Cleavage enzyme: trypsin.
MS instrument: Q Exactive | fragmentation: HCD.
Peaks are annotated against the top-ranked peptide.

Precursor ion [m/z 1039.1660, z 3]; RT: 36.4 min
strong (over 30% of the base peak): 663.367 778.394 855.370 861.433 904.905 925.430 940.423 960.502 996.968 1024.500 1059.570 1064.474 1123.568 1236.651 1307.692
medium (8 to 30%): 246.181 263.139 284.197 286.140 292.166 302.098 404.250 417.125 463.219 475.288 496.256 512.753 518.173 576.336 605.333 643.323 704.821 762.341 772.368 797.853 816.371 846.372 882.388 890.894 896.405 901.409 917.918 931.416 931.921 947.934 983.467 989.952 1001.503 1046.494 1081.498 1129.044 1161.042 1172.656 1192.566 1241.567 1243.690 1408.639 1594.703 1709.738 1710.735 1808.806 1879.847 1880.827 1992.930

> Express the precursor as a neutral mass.
First m/z − 1.00728, then × 3: 3114.476 Da.

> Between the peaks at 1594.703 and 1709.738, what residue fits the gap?
The match is aspartate (D): gap 115.035, residue mass 115.027.

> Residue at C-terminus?
Lysine (K).

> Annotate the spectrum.
246.181,y2 +VK
404.250,y4 +GT
475.288,y5 +A
576.336,y6 +T
663.367,y7 +S
778.394,y8 +N(+0.98)
925.430,y9 +M(+15.99)
463.219,y9++
1024.500,y10 +V
512.753,y10++
1123.568,y11 +V
1236.651,y12 +I
1307.692,y13 +A
292.166,b2 +KY
496.256,b4 +GF
643.323,b5 +F
772.368,b6 +E
901.409,b7 +E
1064.474,b8 +Y
1192.566,b9 +K
1408.639,b11 +TD
704.821,b11++
762.341,b12++ +D
1594.703,b13 +A
797.853,b13++
1709.738,b14 +D
855.370,b14++
1808.806,b15 +V
904.905,b15++
1879.847,b16 +A
940.423,b16++
1992.930,b17 +I
996.968,b17++
1046.494,b18++ +V
861.433,y9-CH4SO
960.502,y10-CH4SO
1059.570,y11-CH4SO
1172.656,y12-CH4SO
1243.690,y13-CH4SO
846.372,b14-H2O++
931.416,b16-H2O++
1161.042,b20-NH3++
284.197,int VAI
286.140,int ADV
302.098,int DDA
417.125,int DDAD
931.921,b16-H2O++ M+1
1710.735,b14 M+1

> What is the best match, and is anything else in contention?
* KYGFFEEYKTDDADVAIVVM(+15.99)N(+0.98)STAGTVK, probability 99%

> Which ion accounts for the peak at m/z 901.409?
m/z 901.409: b7, the first 7 residues (KYGFFEE), charge 1+.